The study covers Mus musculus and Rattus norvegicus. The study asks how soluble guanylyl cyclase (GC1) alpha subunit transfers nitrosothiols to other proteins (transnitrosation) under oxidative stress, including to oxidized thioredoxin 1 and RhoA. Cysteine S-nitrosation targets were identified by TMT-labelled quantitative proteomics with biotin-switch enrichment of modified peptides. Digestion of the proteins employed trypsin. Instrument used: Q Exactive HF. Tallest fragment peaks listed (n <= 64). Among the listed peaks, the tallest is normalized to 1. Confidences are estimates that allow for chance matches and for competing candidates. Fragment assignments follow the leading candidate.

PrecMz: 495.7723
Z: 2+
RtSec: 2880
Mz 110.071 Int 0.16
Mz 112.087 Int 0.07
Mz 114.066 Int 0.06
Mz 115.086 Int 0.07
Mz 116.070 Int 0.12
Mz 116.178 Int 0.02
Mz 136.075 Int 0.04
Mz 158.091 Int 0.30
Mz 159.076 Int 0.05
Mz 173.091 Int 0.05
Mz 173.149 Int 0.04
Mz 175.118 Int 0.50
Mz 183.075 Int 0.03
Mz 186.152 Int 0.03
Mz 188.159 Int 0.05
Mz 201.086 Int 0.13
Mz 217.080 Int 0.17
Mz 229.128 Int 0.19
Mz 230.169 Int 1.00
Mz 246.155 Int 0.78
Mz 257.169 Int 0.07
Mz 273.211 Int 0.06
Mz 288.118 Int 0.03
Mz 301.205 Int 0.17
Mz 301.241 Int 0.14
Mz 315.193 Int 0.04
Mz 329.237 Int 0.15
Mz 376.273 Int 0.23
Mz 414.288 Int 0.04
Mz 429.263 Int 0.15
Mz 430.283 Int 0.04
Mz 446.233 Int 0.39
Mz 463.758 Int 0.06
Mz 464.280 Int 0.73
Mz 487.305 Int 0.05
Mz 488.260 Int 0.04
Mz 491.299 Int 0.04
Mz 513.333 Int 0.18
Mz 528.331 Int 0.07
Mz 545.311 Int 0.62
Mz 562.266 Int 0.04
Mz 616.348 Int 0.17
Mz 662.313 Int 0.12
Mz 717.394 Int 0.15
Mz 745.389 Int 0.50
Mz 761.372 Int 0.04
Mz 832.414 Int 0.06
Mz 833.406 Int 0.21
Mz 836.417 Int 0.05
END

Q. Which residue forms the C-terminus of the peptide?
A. R (arginine).

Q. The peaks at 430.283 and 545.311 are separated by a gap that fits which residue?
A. The peaks are 115.028 apart, matching aspartate (D) with residue mass 115.027.

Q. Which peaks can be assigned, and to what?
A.
ion	m/z
cleaved tag	230.17
y2	246.16
b3	545.31
y1	175.12
b5	745.39
y4	446.23
y1-17	158.09
y2-17	229.13
b4	616.35
internal TD	217.08
a5	717.39
b1	329.24
a1	301.24
internal AE	201.09
y6	662.31
R-17 immonium	112.09
internal AE-28	173.09
b2	430.28
internal TDA	288.12
internal AE-18	183.08

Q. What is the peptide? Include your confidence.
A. (tmt)-VTDAEAR
Reliability: 0.99

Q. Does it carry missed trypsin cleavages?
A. No, none.